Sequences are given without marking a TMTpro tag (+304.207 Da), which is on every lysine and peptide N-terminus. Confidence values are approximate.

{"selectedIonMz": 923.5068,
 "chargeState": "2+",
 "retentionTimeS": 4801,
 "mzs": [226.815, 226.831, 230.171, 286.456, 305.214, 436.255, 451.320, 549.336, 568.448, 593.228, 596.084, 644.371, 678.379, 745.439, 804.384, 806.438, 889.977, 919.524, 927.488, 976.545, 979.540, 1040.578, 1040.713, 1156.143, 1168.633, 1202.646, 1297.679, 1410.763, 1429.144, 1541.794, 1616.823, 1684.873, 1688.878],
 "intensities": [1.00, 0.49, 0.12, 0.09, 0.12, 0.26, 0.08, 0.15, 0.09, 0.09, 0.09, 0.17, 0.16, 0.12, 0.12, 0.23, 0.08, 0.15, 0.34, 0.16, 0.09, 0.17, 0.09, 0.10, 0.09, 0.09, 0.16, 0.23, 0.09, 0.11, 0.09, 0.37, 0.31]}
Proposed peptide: MLEQLGPELVQER (low); alternatively MIEQLGPELVQER (low)
I/L variants: identical fragment masses.
Precursor neutral mass: 1844.999 Da
Labelled peaks (first sequence): 305.214 intact tag, 436.255 b1, 549.336 b2, 644.371 y5, 678.379 b3, 806.438 b4, 919.524 b5, 927.488 y8, 976.545 b6, 1040.578 y9, 1168.633 y10, 1202.646 b8, 1297.679 y11, 1410.763 y12

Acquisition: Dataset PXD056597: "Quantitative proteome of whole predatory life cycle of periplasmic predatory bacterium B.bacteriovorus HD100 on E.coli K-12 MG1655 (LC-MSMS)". Sample source (organism): Bdellovibrio bacteriovorus HD100. Sample details: strain: HD100 and K-12 MG1655; material: cell pellet; genotype: wild type; medium: Ca/HEPES buffer. Digestion of the proteins employed trypsin. The mass spectrometer used for acquisition was Orbitrap Fusion Lumos.